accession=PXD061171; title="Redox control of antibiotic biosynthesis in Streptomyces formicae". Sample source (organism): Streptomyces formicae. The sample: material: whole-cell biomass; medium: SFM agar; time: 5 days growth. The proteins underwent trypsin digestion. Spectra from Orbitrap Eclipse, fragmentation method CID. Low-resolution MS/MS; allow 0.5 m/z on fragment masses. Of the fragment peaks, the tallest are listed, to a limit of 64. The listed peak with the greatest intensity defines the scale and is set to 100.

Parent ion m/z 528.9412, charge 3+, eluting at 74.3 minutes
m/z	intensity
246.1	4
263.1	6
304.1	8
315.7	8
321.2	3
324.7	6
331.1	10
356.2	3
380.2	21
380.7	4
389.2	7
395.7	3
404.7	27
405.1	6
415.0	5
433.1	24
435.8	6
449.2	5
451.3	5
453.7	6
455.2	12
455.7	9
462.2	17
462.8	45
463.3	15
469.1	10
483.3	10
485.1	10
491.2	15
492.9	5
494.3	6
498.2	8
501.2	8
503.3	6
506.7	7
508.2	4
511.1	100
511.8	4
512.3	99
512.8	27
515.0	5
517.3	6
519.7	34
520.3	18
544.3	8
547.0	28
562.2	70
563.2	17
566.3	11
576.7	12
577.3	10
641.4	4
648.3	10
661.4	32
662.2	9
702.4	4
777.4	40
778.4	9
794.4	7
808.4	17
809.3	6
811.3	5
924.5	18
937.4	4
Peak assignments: 304.1: y2; 433.1: y3; 562.2: y4; 661.4: y5; 331.1: y5++; 808.4: y6; 404.7: y6++; 937.4: y7; 469.1: y7++; 519.7: y8++; 648.3: b3; 777.4: b4; 924.5: b5; 462.8: b5++; 577.3: b7++; 641.4: b8++; 544.3: y4-H2O; 453.7: b5-H2O++; 563.2: y4 isotope; 662.2: y5 isotope; 778.4: b4 isotope; 809.3: y6 isotope
Call: (+304.21)-ELTEFVEEER, probability 0.99
Mods: a TMTpro tag on the N-terminus
Formula: C63[13C]7H110N14[15N]2O25
Calculated mass: 1583.8004 Da
Error: +0.9 ppm
Matched intensity: 43%
Protein match: Uracil-DNA glycosylase (ung, A0A291Q3N1)
Protein positions: 26-35
Protein's organism: Streptomyces formicae
Neutral mass: 1583.802 Da
Residues the ladder does not order: E1-L2, E9-R10